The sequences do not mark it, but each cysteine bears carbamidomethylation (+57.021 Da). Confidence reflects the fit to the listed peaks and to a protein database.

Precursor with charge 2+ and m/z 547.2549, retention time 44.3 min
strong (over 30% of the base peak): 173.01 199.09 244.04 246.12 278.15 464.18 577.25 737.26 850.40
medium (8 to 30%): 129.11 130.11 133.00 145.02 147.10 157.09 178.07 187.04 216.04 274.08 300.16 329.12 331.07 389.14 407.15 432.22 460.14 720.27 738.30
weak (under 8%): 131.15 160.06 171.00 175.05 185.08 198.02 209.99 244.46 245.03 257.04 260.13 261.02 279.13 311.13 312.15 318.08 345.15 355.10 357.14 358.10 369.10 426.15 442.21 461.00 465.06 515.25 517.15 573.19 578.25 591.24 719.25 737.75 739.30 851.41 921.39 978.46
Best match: N[+0.9840]GAICIGEMK
Match confidence: firm
Alternative assignments: nothing close
Molecular formula: C44H76N12O16S2 | Calculated mass: 1092.4944 Da | Error: +0.8 ppm | Cleavages seen: 9 of 9 | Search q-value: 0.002 | Precursor neutral mass: 1092.495 Da | Residues whose order the peaks leave open: none
Matched peaks: 737.26 (y6); 173.01 (b2); 244.04 (b3); 464.18 (y4); 278.15 (y2); 577.25 (y5); 850.40 (y7); 147.10 (y1); 216.04 (a3); 129.11 (y1-H2O); 145.02 (a2); 389.14 (y3-H2O); 720.27 (y6-NH3); 329.12 (a4); 407.15 (y3); 978.46 (y9); 851.41 (y7 iso1); 578.25 (y5 iso1); 465.06 (y4 iso1); 921.39 (y8); 260.13 (y2-H2O); 517.15 (b5); 357.14 (b4); 369.10 (y6(2+)); 719.25 (y6-H2O)

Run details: The enzyme used for digestion was trypsin. The spectra were recorded with HCD fragmentation. Fragments were measured at unit resolution, so match them within 0.5 m/z.